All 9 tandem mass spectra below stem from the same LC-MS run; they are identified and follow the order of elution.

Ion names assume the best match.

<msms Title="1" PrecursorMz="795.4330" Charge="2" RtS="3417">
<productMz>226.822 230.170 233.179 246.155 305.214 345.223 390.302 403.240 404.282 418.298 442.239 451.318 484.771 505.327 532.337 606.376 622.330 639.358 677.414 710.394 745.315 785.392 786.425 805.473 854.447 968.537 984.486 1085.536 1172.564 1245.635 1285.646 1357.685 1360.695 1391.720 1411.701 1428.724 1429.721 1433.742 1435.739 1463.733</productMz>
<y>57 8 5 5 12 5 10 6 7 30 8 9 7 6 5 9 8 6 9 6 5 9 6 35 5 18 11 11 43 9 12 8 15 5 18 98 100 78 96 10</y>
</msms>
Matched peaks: 246.155 is y2; 345.223 is y3; 622.330 is y5; 785.392 is y6; 984.486 is y8; 1085.536 is y9; 1172.564 is y10; 418.298 is b1; 505.327 is b2; 606.376 is b3; 677.414 is b4; 805.473 is b5; 968.537 is b6; 1245.635 is b8; 442.239 is y4-NH3; 390.302 is a1; 786.425 is precursor-H2O++; 305.214 is tag ion
Putative peptide: [TMTpro]-LSTAQYYNVAR, 0.99
Order taken from the database: Y7-N8, A10-R11

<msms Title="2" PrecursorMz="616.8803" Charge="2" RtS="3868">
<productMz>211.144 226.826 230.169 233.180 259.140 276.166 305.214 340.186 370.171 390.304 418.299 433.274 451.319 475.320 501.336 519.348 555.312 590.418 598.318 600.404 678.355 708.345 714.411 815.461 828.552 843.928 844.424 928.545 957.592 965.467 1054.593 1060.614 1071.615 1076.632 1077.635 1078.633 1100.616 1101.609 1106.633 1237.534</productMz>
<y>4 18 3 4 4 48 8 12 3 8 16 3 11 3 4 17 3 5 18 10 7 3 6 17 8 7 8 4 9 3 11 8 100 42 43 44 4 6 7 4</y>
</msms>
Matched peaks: 276.166 is y2; 714.411 is y6; 815.461 is y7; 418.299 is b1; 519.348 is b2; 828.552 is b5; 957.592 is b6; 259.140 is y2-NH3; 598.318 is y5-NH3; 501.336 is b2-H2O; 600.404 is b3-H2O; 390.304 is a1; 590.418 is a3; 340.186 is PLE internal; 305.214 is tag ion
Putative peptide: [TMTpro]-LTVPLETR, 0.99
Order taken from the database: V3-L5, T7-R8

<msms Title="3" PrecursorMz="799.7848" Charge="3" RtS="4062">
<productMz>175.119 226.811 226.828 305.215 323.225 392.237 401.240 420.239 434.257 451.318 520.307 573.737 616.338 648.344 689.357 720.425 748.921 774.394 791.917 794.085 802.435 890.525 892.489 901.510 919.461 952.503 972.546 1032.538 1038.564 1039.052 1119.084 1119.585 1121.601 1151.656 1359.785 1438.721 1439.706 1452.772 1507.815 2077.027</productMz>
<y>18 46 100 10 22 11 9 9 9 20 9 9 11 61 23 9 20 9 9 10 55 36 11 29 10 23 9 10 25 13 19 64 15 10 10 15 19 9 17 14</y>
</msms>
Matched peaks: 175.119 is y1; 689.357 is y7; 802.435 is y8; 901.510 is y9; 1038.564 is y10; 1151.656 is y11; 1507.815 is y15; 890.525 is b7; 1359.785 is b12; 748.921 is b13++; 305.215 is tag ion
Putative peptide: [TMTpro]-VGVGTTAPTSALHVIGTGEVAR, 0.90
Order taken from the database: V1-A7, P8-A11, G16-A21

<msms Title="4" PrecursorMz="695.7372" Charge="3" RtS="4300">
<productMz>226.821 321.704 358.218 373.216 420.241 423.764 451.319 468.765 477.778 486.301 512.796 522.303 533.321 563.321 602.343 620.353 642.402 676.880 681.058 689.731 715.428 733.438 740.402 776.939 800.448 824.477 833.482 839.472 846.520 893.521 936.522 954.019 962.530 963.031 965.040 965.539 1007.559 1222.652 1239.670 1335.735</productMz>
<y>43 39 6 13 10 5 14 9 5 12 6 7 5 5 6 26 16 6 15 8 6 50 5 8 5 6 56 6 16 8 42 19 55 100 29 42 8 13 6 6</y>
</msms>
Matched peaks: 373.216 is y3; 486.301 is y4; 642.402 is y5; 321.704 is y5++; 512.796 is y9++; 563.321 is y10++; 1239.670 is y11; 676.880 is y12++; 776.939 is y14++; 833.482 is y15++; 420.241 is b1; 533.321 is b2; 620.353 is b3; 733.438 is b4; 846.520 is b5; 800.448 is b12++; 740.402 is y6-NH3; 839.472 is y7-NH3; 936.522 is y8-NH3; 468.765 is y8-NH3++; 1007.559 is y9-NH3; 1222.652 is y11-NH3; 1335.735 is y12-NH3; 824.477 is y15-H2O++; 602.343 is b3-H2O; 715.428 is b4-H2O; 689.731 is precursor-H2O+++
Putative peptide: [TMTpro]-DLSLINTAPVDRLPTR, 0.99
Order taken from the database: A8-D11, P14-R16

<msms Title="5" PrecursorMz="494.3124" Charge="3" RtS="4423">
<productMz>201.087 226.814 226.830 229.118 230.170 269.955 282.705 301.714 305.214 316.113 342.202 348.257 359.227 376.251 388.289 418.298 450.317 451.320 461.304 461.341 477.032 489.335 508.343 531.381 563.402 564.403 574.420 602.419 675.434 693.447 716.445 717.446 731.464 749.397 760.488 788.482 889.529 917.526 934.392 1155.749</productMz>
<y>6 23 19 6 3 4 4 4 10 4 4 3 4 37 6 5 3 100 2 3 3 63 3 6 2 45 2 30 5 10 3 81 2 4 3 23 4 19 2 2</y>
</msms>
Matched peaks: 451.320 is y1; 564.403 is y2; 282.705 is y2++; 693.447 is y3; 376.251 is b1; 489.335 is b2; 602.419 is b3; 717.446 is b4; 788.482 is b5; 917.526 is b6; 675.434 is y3-H2O; 348.257 is a1; 461.341 is a2; 574.420 is a3; 760.488 is a5; 889.529 is a6; 201.087 is AE internal; 229.118 is LD internal; 316.113 is DAE internal; 342.202 is LLD internal; 305.214 is tag ion
Putative peptide: [TMTpro]-ALLDAELK[TMTpro], 0.99
Order taken from the database: none

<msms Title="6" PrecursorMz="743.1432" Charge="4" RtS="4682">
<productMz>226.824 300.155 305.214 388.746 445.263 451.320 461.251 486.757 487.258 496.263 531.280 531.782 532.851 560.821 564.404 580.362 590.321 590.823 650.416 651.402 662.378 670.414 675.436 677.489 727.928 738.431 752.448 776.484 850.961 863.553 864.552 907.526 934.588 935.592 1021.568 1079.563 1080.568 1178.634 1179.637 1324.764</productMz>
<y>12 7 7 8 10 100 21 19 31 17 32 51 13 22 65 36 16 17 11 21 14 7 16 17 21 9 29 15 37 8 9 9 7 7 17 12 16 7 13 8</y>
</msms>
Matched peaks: 451.320 is y1; 580.362 is y2; 738.431 is y4; 532.851 is b4++; 670.414 is b6++; 727.928 is b7++; 850.961 is b9++; 461.251 is y6-H2O++; 305.214 is tag ion
Putative peptide: [TMTpro]-K[TMTpro]LVDQFDMDWGSNSGTEK[TMTpro], 0.90
Order taken from the database: K1-D4, Q5-F6, M8-D9, W10-S14, G15-T16
Looks chimeric with: [TMTpro]-VQSSNTSAVLADAIIK[TMTpro], charge 3, m/z 742.44; its peaks: 564.404 is y2; 677.489 is y3; 863.553 is y5; 934.588 is y6; 1079.563 is b8; 1178.634 is b9

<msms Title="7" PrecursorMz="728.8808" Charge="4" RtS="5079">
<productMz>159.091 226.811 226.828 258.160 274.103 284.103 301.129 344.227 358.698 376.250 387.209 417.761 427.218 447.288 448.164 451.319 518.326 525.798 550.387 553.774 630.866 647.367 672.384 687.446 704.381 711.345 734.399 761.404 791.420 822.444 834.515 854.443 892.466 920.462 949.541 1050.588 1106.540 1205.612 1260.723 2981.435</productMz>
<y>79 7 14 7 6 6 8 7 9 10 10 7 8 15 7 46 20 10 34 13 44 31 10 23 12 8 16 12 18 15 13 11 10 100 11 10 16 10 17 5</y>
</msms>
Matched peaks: 451.319 is y1; 550.387 is y2; 687.446 is y3; 344.227 is y3++; 834.515 is y4; 417.761 is y4++; 949.541 is y5; 1050.588 is y6; 525.798 is y6++; 1260.723 is y8; 630.866 is y8++; 704.381 is y9++; 761.404 is y10++; 854.443 is y11++; 376.250 is b1; 447.288 is b2; 518.326 is b3; 647.367 is b4; 734.399 is b5; 791.420 is b6; 920.462 is b7; 1106.540 is b8; 1205.612 is b9; 672.384 is y9-CH4SO++; 822.444 is y11-CH4SO++; 892.466 is a7; 274.103 is ESG internal; 301.129 is WN internal; 427.218 is PLTD internal; 448.164 is WNM[Oxidation] internal; 711.345 is PLTDFH internal; 159.091 is imm(W)
Putative peptide: [TMTpro]-AAAESGEWVWNM[Oxidation]PLTDFHVK[TMTpro], 0.99
Order taken from the database: P13-L14

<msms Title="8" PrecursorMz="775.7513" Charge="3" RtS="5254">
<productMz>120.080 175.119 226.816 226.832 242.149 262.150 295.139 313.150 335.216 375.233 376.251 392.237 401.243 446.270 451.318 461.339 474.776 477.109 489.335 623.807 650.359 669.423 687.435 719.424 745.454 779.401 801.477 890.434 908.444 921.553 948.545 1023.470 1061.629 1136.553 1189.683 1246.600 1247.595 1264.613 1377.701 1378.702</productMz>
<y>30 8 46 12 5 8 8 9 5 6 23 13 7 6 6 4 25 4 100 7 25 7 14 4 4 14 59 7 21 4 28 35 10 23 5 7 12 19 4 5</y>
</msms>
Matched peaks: 175.119 is y1; 262.150 is y2; 375.233 is y3; 446.270 is y4; 650.359 is y6; 779.401 is y7; 908.444 is y8; 1023.470 is y9; 1136.553 is y10; 1264.613 is y11; 1377.701 is y12; 376.251 is b1; 489.335 is b2; 687.435 is b4; 801.477 is b5; 948.545 is b6; 1061.629 is b7; 1189.683 is b8; 890.434 is y8-H2O; 1246.600 is y11-H2O; 1247.595 is y11-NH3; 623.807 is y11-H2O++; 669.423 is b4-H2O; 461.339 is a2; 242.149 is IQ internal; 295.139 is PTN-H2O internal; 313.150 is PTN internal; 120.080 is imm(F); 1378.702 is y12 isotope
Putative peptide: [TMTpro]-AIPTNFIQIDEEGFALSR, 0.99
Order taken from the database: P3-T4, G13-F14

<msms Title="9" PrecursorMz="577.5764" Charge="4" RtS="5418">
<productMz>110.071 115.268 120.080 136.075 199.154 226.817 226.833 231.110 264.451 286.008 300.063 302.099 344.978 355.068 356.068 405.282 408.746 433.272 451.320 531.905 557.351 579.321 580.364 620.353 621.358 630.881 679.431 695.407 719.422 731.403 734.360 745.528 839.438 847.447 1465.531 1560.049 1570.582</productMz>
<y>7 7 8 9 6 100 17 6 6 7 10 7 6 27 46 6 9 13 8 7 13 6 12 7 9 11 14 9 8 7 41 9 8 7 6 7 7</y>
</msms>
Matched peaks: 451.320 is y1; 580.364 is y2; 679.431 is y3; 408.746 is y4++; 557.351 is y7++; 630.881 is y8++; 695.407 is y9++; 433.272 is b1; 734.360 is b4; 847.447 is b5; 405.282 is a1; 302.099 is GED internal; 110.071 is imm(H); 120.080 is imm(F)
Putative peptide: [TMTpro]-QGEDLAEFILAHVEK[TMTpro], 0.99
Order taken from the database: G2-D4, I9-A11

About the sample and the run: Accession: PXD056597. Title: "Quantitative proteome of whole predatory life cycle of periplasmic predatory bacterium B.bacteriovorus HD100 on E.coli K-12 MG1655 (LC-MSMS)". Sample origin: Bdellovibrio bacteriovorus HD100. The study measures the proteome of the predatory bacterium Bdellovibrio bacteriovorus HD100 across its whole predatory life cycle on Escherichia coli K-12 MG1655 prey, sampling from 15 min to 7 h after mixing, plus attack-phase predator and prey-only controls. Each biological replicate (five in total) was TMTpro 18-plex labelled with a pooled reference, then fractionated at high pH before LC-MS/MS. Sample details: strain: HD100 and K-12 MG1655; material: cell pellet; genotype: wild type; medium: Ca/HEPES buffer. Digestion protease: trypsin. Instrument | Orbitrap Fusion Lumos.